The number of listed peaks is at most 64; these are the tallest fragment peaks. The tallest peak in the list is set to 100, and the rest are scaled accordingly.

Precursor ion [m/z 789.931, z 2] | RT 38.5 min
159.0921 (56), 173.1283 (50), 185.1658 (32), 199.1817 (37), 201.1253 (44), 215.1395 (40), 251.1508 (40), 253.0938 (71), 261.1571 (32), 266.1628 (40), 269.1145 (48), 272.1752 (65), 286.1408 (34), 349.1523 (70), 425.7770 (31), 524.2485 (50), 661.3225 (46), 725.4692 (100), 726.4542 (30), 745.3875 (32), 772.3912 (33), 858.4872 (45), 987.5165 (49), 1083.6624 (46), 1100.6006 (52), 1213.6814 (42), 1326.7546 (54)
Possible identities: {"HDLLLELEQLEAR": 0.90}
Modifications: none
Formula: C69H115N19O23
Calculated mass: 1577.8413 Da
Observed mass: 1577.847 Da
Stretches of unproven order: H1-D2, E6-L7, E8-R13
Interpreted peaks:
- b2, 253.0938
- y11, 1326.7546
- y9, 1100.6006
- y8, 987.5165
- y10, 1213.6814
- y6, 745.3875

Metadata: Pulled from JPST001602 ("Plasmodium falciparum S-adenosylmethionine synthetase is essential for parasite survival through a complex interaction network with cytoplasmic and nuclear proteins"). Proteins were subjected to digestion with trypsin. Fragmentation used: HCD.